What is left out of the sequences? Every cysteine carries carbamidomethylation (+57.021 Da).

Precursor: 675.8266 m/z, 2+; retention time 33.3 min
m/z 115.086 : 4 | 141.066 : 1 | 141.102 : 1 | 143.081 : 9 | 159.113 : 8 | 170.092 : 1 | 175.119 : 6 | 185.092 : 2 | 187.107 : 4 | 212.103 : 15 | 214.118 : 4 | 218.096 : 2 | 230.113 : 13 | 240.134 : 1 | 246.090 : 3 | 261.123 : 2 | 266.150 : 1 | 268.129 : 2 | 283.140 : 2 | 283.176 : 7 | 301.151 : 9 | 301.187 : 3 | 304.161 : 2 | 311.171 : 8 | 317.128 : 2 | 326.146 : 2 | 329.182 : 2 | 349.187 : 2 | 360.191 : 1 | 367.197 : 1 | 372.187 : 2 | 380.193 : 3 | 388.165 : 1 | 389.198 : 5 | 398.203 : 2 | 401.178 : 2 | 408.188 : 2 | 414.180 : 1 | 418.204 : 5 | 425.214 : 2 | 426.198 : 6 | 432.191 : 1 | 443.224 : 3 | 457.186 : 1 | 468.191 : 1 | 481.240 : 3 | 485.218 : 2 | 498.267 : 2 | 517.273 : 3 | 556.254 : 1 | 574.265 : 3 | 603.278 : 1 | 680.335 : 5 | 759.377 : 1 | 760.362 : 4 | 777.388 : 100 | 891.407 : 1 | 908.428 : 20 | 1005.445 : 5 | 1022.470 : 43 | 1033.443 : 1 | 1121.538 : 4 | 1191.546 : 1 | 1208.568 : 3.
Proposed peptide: AASVNMPYVNER
Probability correct: 0.99
Could also be: none in contention
Modifications: none
Elemental formula: C57H91N17O19S
Explained intensity: 88%
Bonds covered: 10 of 11
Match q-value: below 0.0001
Source protein: Small ribosomal subunit protein uS2 (rpsB, A0A2G9IGJ8)
Taxon: Prevotella intermedia
Measured neutral mass: 1349.639 Da
Peaks accounted for:
175.119,y1
304.161,y2
418.204,y3
517.273,y4
680.335,y5
777.388,y6
389.198,y6++
908.428,y7
1022.470,y8
1121.538,y9
1208.568,y10
143.081,b2
230.113,b3
329.182,b4
443.224,b5
574.265,b6
401.178,y3-NH3
759.377,y6-H2O
760.362,y6-NH3
380.193,y6-H2O++
891.407,y7-NH3
1005.445,y8-NH3
1191.546,y10-NH3
212.103,b3-H2O
311.171,b4-H2O
425.214,b5-H2O
426.198,b5-NH3
556.254,b6-H2O
115.086,a2
301.187,a4
159.113,int. SV-CO
187.107,int. SV
214.118,int. VN
218.096,int. NM-CO
246.090,int. NM
261.123,int. PY
283.140,int. SVN-H2O
301.151,int. SVN
360.191,int. PYV
372.187,int. ASVN
432.191,int. SVNM
603.278,int. PYVNE

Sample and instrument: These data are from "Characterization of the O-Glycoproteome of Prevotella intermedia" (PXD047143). The sample was prepared from Prevotella intermedia ATCC 25611 = DSM 20706. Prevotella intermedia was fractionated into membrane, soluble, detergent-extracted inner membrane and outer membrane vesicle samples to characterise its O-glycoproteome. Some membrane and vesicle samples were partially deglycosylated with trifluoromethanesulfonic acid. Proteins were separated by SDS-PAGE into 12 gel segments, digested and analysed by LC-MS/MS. Digestion: trypsin. Recorded on Orbitrap Fusion Lumos.